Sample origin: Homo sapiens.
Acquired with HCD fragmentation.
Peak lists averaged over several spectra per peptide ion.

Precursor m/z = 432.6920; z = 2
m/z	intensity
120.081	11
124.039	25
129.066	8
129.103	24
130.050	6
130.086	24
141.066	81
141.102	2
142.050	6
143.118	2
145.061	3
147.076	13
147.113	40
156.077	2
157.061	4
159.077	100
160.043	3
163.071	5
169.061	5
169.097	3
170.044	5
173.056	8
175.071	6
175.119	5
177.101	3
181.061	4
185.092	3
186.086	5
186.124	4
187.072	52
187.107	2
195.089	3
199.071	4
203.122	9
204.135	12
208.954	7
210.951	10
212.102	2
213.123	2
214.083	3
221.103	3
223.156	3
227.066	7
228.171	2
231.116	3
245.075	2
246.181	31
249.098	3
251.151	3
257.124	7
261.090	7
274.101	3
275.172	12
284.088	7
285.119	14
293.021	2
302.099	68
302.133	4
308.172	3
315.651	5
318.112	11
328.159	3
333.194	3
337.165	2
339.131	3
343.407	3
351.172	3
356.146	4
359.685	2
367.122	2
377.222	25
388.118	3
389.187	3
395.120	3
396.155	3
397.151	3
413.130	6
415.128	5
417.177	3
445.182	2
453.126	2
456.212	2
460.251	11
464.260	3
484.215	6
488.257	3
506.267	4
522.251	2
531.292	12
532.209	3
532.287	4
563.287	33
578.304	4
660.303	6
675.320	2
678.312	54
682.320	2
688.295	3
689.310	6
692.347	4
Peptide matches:
- GEDGEMVK 0.99
Mods: none
Calculated mass: 863.3695 Da
Cleavages seen: 6 of 7
Protein: Caspase-14 (CASP14, P31944)
Protein positions: 97-104
Order taken from the database: G1-E2
Fragment ions: 159.08 [a2]; 302.10 [b3]; 678.31 [y6]; 187.07 [b2]; 147.11 [y1]; 563.29 [y5]; 246.18 [y2]; 377.22 [y3]; 129.10 [y1-H2O]; 130.09 [y1-NH3]; 318.11 [internal GEM]; 203.12 [internal MV-CO]; 173.06 [internal DG]; 284.09 [b3-H2O]; 261.09 [internal EM]; 227.07 [internal ED-H2O]; 660.30 [y6-H2O]; 169.06 [b2-H2O]; 506.27 [y4]; 488.26 [y4-H2O]; 274.10 [a3]; 145.06 [internal DG-CO]; 231.12 [internal MV]; 417.18 [internal GEMV]; 228.17 [y2-H2O]; 245.08 [internal ED]